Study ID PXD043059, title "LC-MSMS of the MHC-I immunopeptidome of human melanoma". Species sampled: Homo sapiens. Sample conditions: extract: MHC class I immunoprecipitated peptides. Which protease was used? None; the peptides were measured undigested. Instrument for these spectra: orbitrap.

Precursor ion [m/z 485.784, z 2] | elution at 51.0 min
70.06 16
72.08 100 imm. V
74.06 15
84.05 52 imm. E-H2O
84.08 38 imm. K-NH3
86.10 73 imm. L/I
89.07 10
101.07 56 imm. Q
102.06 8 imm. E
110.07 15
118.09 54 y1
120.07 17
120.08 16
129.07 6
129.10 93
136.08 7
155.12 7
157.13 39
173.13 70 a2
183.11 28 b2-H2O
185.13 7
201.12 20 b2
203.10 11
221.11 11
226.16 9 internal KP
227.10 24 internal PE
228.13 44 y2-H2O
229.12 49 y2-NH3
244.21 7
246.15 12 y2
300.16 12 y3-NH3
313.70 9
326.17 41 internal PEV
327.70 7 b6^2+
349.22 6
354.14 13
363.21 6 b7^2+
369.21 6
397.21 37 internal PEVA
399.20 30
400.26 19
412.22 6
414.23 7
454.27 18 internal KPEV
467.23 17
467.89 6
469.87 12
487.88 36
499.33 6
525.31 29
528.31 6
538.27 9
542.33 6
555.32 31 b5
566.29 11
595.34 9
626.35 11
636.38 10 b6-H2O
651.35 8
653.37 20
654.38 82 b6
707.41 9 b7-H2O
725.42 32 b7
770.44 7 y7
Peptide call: SLKPEVAQV
ID confidence: 99%
Modified residues: none; Chemical formula: C43H75N11O14; Monoisotopic mass: 969.5495 Da; Share of listed intensity explained: 63%; Species: Homo sapiens; Neutral mass: 969.553 Da; Order not shown by the fragments: S1-L2, K3-E5